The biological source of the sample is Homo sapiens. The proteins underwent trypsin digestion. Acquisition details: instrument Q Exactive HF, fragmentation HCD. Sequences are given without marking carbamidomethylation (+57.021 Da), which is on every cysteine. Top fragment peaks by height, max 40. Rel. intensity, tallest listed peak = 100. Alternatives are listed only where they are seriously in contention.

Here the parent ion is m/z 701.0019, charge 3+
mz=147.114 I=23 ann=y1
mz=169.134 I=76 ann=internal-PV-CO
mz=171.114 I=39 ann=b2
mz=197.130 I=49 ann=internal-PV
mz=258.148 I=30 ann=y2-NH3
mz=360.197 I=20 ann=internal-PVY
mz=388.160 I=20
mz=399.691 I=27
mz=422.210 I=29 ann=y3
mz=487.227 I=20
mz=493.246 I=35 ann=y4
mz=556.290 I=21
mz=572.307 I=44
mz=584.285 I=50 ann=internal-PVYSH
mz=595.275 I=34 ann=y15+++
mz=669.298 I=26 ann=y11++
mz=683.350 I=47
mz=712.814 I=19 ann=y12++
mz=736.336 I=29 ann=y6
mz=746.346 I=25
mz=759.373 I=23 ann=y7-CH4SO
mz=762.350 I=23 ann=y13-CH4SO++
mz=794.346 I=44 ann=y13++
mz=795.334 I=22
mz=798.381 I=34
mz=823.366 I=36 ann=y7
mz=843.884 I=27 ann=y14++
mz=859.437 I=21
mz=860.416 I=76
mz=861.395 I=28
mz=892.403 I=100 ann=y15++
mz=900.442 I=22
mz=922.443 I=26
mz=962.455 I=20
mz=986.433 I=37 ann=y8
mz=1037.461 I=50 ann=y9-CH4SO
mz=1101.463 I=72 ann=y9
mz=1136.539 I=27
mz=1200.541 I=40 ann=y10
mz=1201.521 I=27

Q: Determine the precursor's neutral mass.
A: Computed: 2099.984 Da. Method: (m/z − 1.00728) × 3.

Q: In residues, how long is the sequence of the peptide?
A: Length: 18 residues.

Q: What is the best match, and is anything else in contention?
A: LGFPVYSHVDYSNEAM[+15.9949]QK (prob. 99%)